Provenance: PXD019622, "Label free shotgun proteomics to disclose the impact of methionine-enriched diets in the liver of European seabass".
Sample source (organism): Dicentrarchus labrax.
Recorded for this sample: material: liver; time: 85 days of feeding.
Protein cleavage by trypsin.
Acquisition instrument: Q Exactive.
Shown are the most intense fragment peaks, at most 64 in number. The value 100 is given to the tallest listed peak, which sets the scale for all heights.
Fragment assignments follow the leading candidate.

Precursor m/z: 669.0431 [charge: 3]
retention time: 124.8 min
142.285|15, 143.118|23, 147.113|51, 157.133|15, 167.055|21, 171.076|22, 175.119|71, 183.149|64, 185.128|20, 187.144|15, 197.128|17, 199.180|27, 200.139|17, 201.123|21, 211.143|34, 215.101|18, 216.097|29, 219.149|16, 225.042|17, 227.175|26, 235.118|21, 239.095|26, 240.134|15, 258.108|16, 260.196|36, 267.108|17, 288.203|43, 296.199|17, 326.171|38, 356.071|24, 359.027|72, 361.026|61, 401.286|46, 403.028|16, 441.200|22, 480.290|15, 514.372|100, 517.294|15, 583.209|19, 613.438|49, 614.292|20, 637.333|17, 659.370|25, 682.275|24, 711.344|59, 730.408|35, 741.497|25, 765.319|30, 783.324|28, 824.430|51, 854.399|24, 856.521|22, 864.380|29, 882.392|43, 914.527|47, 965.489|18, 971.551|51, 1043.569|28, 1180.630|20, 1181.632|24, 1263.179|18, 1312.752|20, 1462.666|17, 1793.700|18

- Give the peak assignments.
  175.12 (y(1)+), 288.20 (y(2)+), 401.29 (y(3)+), 514.37 (y(4)+), 613.44 (y(5)+), 741.50 (y(6)+), 856.52 (y(7)+), 971.55 (y(8)+), 211.14 (b(2)+), 711.34 (b(6)+), 824.43 (b(7)+), 183.15 (a(2)+), 326.17 (int(PLD)), 441.20 (int(PLDD))

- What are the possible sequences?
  {"IPHFSELPLDDQVILLR": 0.99}
Likely also present: TNDDHVTVIGAGVTLHEALAAAEQLK/4 at m/z 669.10, with 147.11 (y(1)+), 216.10 (b(2)+), 260.20 (y(2)+), 517.29 (y(4)+), 583.21 (b(5)+), 659.37 (y(6)+), 682.28 (b(6)+), 730.41 (y(7)+), 783.32 (b(7)+), 882.39 (b(8)+), 914.53 (y(9)+), 1043.57 (y(10)+), 1180.63 (y(11)+)